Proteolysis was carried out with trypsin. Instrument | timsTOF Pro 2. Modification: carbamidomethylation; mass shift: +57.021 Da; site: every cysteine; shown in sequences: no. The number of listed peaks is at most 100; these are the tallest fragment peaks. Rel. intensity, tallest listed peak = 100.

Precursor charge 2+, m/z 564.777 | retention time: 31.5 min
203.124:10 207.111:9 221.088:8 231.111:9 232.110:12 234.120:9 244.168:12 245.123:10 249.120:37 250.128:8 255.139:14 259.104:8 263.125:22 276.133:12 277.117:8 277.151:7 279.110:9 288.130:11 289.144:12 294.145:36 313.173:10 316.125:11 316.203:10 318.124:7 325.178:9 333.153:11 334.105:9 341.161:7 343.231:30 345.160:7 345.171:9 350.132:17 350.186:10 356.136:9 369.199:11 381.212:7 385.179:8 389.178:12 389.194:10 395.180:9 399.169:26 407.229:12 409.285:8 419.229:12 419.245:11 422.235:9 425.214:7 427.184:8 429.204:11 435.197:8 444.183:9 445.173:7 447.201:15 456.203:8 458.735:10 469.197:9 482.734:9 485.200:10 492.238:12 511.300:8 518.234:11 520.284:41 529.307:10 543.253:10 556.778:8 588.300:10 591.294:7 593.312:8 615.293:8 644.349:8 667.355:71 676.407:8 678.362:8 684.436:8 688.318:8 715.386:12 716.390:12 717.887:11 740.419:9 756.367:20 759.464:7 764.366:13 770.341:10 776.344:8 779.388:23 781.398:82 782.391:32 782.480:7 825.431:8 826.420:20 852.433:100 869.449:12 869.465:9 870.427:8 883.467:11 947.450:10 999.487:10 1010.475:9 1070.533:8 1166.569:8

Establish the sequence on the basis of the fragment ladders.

Charge 2+ and m/z 564.777 put the neutral mass of the precursor at 1127.539 Da.

y ions: C-terminus first, starting mass water plus a proton (19.018):
y(n) 419.245: +400.227 = a gap, left open
y(n) 520.284: +101.039 = T
y(n) 667.355: +147.071 = F
y(n) 781.398: +114.043 = N
y(n) 852.433: +71.035 = A
y(n) 999.487: +147.054 = F
What remains between the final y ion and the whole peptide (MH+)? 129.06 = E

Partial sequence: EFANFT<gap 400.227>.

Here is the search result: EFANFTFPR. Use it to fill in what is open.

The gap of 400.227 is FPR, calculated 400.222.
The peptide's calculated mass is 1127.540 Da.

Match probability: 99%
Assigned peaks: 249.120 -> a2 | 259.104 -> b2-H2O | 277.117 -> b2 | 325.178 -> y5-H2O++ | 333.153 -> FAN internal | 419.245 -> y3 | 444.183 -> b4-H2O | 445.173 -> b4-NH3 | 520.284 -> y4 | 667.355 -> y5 | 764.366 -> y6-NH3 | 781.398 -> y6 | 852.433 -> y7 | 999.487 -> y8